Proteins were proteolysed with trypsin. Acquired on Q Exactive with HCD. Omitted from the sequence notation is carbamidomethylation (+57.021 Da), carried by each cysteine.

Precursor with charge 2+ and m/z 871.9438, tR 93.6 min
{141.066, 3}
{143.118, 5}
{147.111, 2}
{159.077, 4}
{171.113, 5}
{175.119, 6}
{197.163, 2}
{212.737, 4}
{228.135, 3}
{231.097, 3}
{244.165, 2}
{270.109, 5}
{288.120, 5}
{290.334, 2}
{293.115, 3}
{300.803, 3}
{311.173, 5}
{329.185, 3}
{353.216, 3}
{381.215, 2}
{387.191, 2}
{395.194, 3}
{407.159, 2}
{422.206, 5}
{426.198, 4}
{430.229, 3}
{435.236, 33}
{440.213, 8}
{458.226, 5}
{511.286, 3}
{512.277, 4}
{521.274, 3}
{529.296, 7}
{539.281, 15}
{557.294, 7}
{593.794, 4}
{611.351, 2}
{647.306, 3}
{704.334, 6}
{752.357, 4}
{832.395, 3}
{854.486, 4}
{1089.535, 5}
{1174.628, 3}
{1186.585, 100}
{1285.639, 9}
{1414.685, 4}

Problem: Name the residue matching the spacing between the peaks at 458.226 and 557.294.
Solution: It works out to 99.068, which fits valine (V) (residue mass 99.068).

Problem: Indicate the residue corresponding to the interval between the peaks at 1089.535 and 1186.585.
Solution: The step is 97.050; proline (P) has residue mass 97.053 and matches it.

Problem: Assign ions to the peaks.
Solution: 175.119 -> y1 +R | 435.236 -> y3 +PY | 704.334 -> y6 +GPD | 832.395 -> y7 +Q | 1089.535 -> y10 +GSL | 1186.585 -> y11 +P | 593.794 -> y11++ | 1414.685 -> y13 +EV | 171.113 -> b2 +GL | 228.135 -> b3 +G | 329.185 -> b4 +T | 458.226 -> b5 +E | 557.294 -> b6 +V | 311.173 -> b4-H2O | 440.213 -> b5-H2O | 539.281 -> b6-H2O | 143.118 -> a2 | 430.229 -> a5 | 529.296 -> a6 | 141.066 -> internal GT-H2O | 159.077 -> internal GT | 231.097 -> internal TE | 270.109 -> internal GPD | 288.120 -> internal GTE | 387.191 -> internal GTEV

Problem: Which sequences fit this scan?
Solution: GLGTEVPGSLQGPDPYR 99%

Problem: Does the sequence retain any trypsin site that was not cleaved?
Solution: No missed cleavages.

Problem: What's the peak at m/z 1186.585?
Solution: m/z 1186.585 is labelled y11, which refers to the last 11 residues (PGSLQGPDPYR), charge 1+.